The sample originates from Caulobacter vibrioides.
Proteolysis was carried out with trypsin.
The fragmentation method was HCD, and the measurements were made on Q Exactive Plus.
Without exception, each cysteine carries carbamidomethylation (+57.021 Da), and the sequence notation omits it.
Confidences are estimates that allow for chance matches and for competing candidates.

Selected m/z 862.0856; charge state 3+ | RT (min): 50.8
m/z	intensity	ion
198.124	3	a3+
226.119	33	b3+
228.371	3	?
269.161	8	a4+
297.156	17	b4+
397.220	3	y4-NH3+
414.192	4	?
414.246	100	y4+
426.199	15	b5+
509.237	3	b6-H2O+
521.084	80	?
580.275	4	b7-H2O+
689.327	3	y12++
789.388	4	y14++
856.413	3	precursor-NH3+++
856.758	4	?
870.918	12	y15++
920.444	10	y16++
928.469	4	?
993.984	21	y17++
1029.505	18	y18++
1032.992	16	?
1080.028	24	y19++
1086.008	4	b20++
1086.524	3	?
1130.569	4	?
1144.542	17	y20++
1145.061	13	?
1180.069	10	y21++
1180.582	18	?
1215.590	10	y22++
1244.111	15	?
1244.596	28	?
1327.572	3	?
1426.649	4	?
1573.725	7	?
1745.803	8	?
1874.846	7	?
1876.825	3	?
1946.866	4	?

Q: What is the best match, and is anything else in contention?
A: PGAAETAFVYSISRQESNFDPAAR (99%)